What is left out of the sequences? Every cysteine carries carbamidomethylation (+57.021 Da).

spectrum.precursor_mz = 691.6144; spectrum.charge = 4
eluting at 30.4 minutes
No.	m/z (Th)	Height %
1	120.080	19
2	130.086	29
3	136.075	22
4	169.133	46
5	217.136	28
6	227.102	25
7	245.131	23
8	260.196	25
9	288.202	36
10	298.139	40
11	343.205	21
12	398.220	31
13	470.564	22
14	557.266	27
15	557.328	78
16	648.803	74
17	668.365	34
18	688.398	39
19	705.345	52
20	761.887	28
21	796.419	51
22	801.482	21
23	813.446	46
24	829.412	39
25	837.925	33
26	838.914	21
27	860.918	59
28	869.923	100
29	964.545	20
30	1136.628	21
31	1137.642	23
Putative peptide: ERGVDVLEM[+15.9949]HNLLTDIVQQPEALK
Est. probability: 90%
PTMs: oxidation on M9; Chemical formula: C119H199N33O40S; Monoisotopic mass: 2762.4273 Da; Mass error: +0.4 ppm; Backbone bonds with an ion: 8 of 23; Order taken from the database: E1-D5, V6-N11, T14-D15, I16-V17, P20-A22, L23-K24
Ions assigned:
130.086  y1-NH3
227.102  int PE
260.196  y2
298.139  int PEA
398.220  y7-H2O²⁺
470.564  b12³⁺
557.266  b5
557.328  y5
648.803  b11²⁺
668.365  y6-NH3
705.345  b12²⁺
761.887  b13²⁺
796.419  y7-NH3
813.446  y7
860.918  b15-H2O²⁺
869.923  b15²⁺
Likely interfering peptide: LMTAYIATLDIR [z=2] - b2 245.131, y2 288.202, y6 688.398, y7 801.482, y8 964.545, y10 1136.628

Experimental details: Enzymatic digestion was performed using trypsin. Instrument: Orbitrap Astral.